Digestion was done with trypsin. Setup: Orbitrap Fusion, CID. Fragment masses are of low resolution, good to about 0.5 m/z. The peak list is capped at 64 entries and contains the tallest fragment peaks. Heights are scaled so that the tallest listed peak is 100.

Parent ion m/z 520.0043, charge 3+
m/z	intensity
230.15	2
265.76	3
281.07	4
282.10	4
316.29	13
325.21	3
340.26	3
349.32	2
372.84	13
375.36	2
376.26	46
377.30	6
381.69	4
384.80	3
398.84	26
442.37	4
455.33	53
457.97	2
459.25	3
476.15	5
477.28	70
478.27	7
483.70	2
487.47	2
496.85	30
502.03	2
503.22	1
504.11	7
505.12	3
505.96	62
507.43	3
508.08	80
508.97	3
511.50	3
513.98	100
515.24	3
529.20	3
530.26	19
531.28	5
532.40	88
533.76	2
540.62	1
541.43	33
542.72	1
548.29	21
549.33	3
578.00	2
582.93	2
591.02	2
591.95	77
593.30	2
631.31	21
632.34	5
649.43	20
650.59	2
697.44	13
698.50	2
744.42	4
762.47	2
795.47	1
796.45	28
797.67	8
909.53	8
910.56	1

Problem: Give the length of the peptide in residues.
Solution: Length: 11 residues.

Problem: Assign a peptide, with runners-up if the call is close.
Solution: [TMT6plex]-VLPTGVLTATK[TMT6plex] (prob. 0.99)

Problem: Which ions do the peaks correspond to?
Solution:
  325.21 y4++
  372.84 y5-H2O++
  376.26 y1+
  377.30 y1+ 13C
  381.69 y5++
  398.84 b6++
  442.37 b2+
  455.33 b7++
  459.25 y2-H2O+
  477.28 y2+
  478.27 y2+ 13C
  496.85 b8-H2O++
  505.96 b8++
  513.98 precursor-H2O+++
  530.26 y3-H2O+
  532.40 b9-H2O++
  541.43 b9++
  548.29 y3+
  549.33 y3+ 13C
  591.95 b10++
  631.31 y4-H2O+
  649.43 y4+
  650.59 y4+ 13C
  697.44 b5+
  698.50 b5+ 13C
  744.42 y5-H2O+
  762.47 y5+
  796.45 b6+
  909.53 b7+
  910.56 b7+ 13C